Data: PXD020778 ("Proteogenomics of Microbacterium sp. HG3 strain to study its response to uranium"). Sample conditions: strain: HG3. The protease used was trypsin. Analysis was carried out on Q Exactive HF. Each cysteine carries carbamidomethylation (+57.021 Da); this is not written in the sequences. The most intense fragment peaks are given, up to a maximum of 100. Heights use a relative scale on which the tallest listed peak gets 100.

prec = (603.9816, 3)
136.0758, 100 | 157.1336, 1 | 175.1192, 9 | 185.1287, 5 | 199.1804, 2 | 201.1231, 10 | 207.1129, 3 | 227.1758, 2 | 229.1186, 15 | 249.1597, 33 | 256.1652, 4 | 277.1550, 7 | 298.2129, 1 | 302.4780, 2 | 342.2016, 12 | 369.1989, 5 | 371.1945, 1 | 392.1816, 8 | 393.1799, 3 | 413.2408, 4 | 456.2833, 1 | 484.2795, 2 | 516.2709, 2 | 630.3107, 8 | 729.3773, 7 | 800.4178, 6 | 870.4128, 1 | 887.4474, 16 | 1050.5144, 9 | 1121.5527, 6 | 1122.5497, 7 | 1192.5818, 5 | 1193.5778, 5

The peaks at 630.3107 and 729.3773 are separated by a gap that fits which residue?
A difference of 99.0666 is observed; it matches valine (V), residue mass 99.0684.

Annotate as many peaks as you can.
y1 +R (175.1192) | y3 +GH (369.1989) | y4 +F (516.2709) | y5 +N (630.3107) | y6 +V (729.3773) | y7 +A (800.4178) | y8 +S (887.4474) | y9 +Y (1050.5144) | y10 +A (1121.5527) | y11 +A (1192.5818) | b2 +YL (277.1550) | b3 +D (392.1816) | y8-NH3 (870.4128) | a2 (249.1597) | int. LA-CO (157.1336) | int. LA (185.1287) | int. LL-CO (199.1804) | int. LD-CO (201.1231) | int. LL (227.1758) | int. LD (229.1186) | int. LAA (256.1652) | int. LLA (298.2129) | int. LDL (342.2016) | int. AAYS (393.1799) | int. DLLA (413.2408) | imm Y (136.0758) | y10+i (1122.5497) | y11+i (1193.5778)

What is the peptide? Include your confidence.
1) YLDLLAAYSAVNFGHR (prob. 99%)